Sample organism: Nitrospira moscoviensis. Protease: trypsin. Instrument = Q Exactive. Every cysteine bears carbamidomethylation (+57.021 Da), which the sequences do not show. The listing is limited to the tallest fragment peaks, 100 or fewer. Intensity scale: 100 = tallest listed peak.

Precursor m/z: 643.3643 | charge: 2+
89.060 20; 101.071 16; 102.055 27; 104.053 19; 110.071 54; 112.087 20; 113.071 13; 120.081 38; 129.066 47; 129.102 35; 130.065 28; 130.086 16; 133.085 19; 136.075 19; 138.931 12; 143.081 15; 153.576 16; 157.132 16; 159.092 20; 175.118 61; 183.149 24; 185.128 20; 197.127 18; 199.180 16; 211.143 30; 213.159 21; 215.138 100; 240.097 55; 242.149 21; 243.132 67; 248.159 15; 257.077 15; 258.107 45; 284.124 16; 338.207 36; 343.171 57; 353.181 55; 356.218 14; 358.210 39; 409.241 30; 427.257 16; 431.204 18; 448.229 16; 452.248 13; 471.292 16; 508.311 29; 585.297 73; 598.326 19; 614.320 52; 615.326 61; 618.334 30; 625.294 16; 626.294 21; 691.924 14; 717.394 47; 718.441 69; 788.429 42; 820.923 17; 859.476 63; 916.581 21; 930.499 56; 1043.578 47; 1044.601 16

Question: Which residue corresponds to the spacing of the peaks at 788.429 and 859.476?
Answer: Gap 71.047: alanine (A), residue mass 71.037.

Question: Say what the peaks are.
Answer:
102.055,a1
112.087,imm(R-NH3)
159.092,imm(W)
175.118,y1
215.138,a2
242.149,internal AAV
243.132,b2
338.207,b3-H2O
356.218,b3
409.241,b4-H2O
427.257,b4
431.204,y3-NH3
448.229,y3
618.334,y5
717.394,y6
788.429,y7
859.476,y8
930.499,y9

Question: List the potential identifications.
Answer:
1. EILAAAVAVWSR | secure

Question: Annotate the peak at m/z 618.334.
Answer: m/z 618.334 = y5; the last 5 residues (AVWSR), charge 1+.